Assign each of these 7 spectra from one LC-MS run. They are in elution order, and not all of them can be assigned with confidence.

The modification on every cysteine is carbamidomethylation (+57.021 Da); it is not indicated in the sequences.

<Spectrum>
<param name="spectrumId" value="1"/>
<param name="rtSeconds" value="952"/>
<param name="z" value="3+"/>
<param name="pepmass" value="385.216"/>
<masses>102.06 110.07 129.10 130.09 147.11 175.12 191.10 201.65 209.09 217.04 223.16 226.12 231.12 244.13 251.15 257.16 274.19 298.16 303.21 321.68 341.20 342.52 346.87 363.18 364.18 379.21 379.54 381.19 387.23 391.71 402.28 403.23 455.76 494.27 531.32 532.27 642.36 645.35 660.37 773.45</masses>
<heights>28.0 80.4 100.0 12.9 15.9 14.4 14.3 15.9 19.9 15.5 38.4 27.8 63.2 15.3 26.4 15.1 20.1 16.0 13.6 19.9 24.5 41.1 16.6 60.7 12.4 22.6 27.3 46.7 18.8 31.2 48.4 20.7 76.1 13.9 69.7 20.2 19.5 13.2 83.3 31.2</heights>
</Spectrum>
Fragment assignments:
147.11,y1+
303.21,y2+
402.28,y3+
201.65,y3++
531.32,y4+
660.37,y5+
773.45,y6+
387.23,y6++
455.76,y7++
346.87,y8+++
244.13,b2+
381.19,b3+
191.10,b3++
494.27,b4+
129.10,y1-H2O+
130.09,y1-NH3+
257.16,y4-H2O++
642.36,y5-H2O+
321.68,y5-H2O++
226.12,b2-H2O+
363.18,b3-H2O+
379.21,parent-H2O+++
379.54,parent-NH3+++
223.16,internal HI-CO
251.15,internal HI
102.06,imm E
110.07,imm H
Sequence: DKHIEEVRK 99%
Mods: none | Backbone bonds with an ion: 8 of 8 | Protein match: Stathmin (STMN1, P16949) | Protein's organism: Homo sapiens | Observed mass: 1152.626 Da

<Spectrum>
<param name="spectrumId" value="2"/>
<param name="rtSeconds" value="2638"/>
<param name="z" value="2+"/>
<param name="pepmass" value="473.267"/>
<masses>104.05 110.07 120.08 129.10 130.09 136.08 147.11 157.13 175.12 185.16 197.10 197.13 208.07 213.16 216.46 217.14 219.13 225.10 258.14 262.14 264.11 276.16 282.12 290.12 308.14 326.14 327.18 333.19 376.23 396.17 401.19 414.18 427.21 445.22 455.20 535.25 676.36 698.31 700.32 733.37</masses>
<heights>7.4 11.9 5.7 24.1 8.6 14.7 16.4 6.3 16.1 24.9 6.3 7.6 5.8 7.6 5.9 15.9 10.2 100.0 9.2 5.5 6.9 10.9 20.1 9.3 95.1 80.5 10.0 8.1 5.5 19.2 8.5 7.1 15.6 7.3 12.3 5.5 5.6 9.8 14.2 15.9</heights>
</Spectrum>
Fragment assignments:
147.11,y1+
276.16,y2+
733.37,y6+
213.16,b2+
129.10,y1-H2O+
130.09,y1-NH3+
258.14,y2-H2O+
185.16,a2+
Sequence: VIESLQEK 50%; else VLEAEKEK 20%; else LVNELTEK 5%
The fragments do not clearly separate these candidates.
Observed mass: 944.519 Da

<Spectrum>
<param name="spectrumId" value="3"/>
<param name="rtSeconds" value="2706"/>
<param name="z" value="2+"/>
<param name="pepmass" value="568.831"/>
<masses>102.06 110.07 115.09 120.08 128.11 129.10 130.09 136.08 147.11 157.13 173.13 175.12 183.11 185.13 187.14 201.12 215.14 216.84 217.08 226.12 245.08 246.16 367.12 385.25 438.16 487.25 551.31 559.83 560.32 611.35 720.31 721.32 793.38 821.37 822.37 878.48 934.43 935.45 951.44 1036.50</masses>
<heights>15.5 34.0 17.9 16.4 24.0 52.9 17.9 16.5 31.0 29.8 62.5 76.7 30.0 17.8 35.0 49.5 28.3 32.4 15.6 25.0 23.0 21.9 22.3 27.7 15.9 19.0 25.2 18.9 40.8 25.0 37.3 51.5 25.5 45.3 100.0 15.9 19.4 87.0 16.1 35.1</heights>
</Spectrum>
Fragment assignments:
175.12,y1+
385.25,y3+
611.35,y5+
878.48,y8-NH3+
559.83,parent-H2O++
560.32,parent-NH3++
102.06,imm E
Sequence: QLAGRPEPLR 90%
Mods: none | Backbone bonds with an ion: 3 of 9 | Protein match: Protein tweety homolog 3 (TTYH3, Q9C0H2) | Protein's organism: Homo sapiens | Observed mass: 1135.647 Da

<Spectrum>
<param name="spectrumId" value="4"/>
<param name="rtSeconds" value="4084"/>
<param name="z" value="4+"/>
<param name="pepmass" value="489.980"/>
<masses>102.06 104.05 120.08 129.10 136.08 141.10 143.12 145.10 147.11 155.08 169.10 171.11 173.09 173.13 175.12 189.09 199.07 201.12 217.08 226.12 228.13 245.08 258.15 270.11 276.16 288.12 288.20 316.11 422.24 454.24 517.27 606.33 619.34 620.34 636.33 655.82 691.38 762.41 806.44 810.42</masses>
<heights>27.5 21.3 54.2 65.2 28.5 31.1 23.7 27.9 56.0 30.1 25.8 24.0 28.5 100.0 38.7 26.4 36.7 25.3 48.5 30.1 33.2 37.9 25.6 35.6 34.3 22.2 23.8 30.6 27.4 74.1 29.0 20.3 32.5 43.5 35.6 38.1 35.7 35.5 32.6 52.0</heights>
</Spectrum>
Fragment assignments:
175.12,y1+
288.20,y2+
655.82,y11++
201.12,b2+
173.13,a2+
102.06,imm E
104.05,imm M
Sequence: SLDEAMPTEGEKDHELR 90%
Mods: none | Backbone bonds with an ion: 4 of 16 | Protein match: Voltage-dependent R-type calcium channel subunit alpha-1E (CACNA1E, Q15878) | Protein's organism: Homo sapiens | Observed mass: 1955.891 Da

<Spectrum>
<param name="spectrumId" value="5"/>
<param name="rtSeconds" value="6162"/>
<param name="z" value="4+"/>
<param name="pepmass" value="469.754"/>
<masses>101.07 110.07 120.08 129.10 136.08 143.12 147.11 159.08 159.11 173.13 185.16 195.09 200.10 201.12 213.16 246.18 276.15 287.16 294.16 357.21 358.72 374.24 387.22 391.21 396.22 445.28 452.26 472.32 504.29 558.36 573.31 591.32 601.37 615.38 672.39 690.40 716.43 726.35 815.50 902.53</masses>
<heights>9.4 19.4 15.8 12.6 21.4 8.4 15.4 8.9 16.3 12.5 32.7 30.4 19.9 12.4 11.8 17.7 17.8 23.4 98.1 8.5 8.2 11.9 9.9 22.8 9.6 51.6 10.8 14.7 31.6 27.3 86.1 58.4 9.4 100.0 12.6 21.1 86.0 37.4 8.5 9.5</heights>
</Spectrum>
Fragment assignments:
472.32,y4+
601.37,y5+
101.07,imm Q
136.08,imm Y
Sequence: KEREELAQQYEAILR 60%
Observed mass: 1874.987 Da

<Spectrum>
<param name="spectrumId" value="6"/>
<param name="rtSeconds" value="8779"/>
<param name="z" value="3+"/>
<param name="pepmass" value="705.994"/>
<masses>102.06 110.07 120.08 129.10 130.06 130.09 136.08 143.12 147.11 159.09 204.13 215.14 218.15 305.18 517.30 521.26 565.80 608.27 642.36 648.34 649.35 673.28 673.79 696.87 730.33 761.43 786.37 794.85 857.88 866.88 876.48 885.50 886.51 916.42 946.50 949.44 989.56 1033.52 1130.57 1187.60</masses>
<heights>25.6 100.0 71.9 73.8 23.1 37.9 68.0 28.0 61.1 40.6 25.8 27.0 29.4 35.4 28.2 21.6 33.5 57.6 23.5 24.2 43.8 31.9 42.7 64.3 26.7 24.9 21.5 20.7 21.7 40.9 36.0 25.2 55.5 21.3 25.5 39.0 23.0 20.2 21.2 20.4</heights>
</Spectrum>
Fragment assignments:
147.11,y1+
218.15,y2+
517.30,y5+
648.34,y6+
761.43,y7+
946.50,y9+
565.80,y11++
129.10,y1-H2O+
130.09,y1-NH3+
949.44,y18-H2O++
102.06,a1+
159.09,imm W
Sequence: EATNDDPWGPSGQLMGEIAK 90%
Mods: none | Backbone bonds with an ion: 7 of 19 | Protein match: Clathrin interactor 1 (CLINT1, Q14677) | Protein's organism: Homo sapiens | Observed mass: 2114.960 Da
Apparently also in the isolation window: TREGNDLYHEMIESGVINLKDATSK, charge 4, m/z 705.85; its peaks: y5+ 521.26, y6+ 649.35, b6+ 673.28, b7+ 786.37, y8+ 876.48, y9+ 989.56

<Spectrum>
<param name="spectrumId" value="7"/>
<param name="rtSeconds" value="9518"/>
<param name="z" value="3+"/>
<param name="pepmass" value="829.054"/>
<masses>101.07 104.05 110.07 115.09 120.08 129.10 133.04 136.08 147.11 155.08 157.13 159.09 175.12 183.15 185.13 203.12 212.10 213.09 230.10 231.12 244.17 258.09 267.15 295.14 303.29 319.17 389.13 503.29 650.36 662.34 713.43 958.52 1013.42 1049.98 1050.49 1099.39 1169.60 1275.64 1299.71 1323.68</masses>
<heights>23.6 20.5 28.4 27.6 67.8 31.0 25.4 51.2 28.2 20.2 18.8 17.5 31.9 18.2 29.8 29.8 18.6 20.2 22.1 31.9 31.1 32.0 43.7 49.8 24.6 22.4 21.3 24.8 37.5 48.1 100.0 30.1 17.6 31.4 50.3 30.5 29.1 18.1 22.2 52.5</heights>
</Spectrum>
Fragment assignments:
175.12,y1+
319.17,y3+
503.29,y5+
713.43,y7+
958.52,y9+
1169.60,y11+
1323.68,y13+
662.34,y13++
295.14,b2+
267.15,a2+
155.08,internal PG
157.13,internal IA-CO
185.13,internal IA
212.10,internal PN
230.10,internal PC-CO
258.09,internal PC
104.05,imm M
120.08,imm F
133.04,imm C(cam)
136.08,imm Y
Sequence: FFVTSCYPCPGPNMNPIALGSR 90%
Mods: only the fixed ones | Backbone bonds with an ion: 8 of 21 | Protein match: BCAS3 microtubule associated cell migration factor (BCAS3, Q9H6U6) | Protein's organism: Homo sapiens | Observed mass: 2484.140 Da

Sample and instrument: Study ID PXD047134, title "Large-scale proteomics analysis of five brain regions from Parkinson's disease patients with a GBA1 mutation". Sample organism: Homo sapiens. Tissue lysed in 5% SDS, S-Trap digestion with trypsin, nanoUPLC C18 (T3 HSS) 150 min gradient, Q Exactive HFX, data-dependent acquisition Top20. The proteins were cleaved with trypsin. Fragmented using HCD.